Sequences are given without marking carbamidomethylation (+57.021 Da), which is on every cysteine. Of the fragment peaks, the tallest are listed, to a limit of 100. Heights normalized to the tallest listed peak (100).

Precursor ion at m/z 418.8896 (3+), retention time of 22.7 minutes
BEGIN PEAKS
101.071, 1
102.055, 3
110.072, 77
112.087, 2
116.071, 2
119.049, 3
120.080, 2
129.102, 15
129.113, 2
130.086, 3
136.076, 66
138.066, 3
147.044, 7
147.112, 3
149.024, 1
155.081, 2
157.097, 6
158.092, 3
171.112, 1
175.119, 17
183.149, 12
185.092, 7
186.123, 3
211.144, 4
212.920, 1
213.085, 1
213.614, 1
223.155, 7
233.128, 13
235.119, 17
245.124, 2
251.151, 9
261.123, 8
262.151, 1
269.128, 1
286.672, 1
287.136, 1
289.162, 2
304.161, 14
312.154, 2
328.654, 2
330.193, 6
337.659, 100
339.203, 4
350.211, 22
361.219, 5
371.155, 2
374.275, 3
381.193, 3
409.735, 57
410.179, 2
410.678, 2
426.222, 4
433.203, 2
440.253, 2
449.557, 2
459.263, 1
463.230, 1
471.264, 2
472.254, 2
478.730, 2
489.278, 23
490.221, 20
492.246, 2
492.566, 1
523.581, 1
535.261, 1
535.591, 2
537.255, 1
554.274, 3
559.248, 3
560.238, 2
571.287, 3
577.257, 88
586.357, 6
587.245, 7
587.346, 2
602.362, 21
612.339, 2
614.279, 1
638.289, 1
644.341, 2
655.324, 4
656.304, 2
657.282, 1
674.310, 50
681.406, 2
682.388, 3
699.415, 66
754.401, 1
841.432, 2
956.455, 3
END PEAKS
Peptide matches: {"LGKDSVTQHNR": 0.90}
Chemical formula: C51H87N19O18; Monoisotopic mass: 1253.6476 Da; Error: -0.5 ppm; Organism: Mus musculus; Precursor neutral mass: 1253.647 Da; Order not shown by the fragments: none
Fragment ions: {"175.119": "y1 +R", "289.162": "y2 +N", "426.222": "y3 +H", "213.614": "y3 2+", "554.274": "y4 +Q", "655.324": "y5 +T", "754.401": "y6 +V", "841.432": "y7 +S", "956.455": "y8 +D", "478.730": "y8 2+", "571.287": "y10 2+ +GK", "381.193": "y10 3+", "171.112": "b2 +LG", "158.092": "y1-NH3", "537.255": "y4-NH3", "269.128": "y4-NH3 2+", "638.289": "y5-NH3", "101.071": "Q immonium", "110.072": "H immonium", "112.087": "R-NH3 immonium", "129.113": "R immonium"}
Likely interfering peptide: HPIQVSR, 2+, precursor 418.74. Ions: b2 235.119, y2 262.151, y3 361.219, y4 489.278, y5 602.362, y6 699.415

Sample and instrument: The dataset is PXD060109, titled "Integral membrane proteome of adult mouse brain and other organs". The sample material stems from Mus musculus. The sample: genotype: wild type; material: kidney; extract: integral membrane fraction (carbonate-extracted); time: adult. Digestion of the proteins employed trypsin.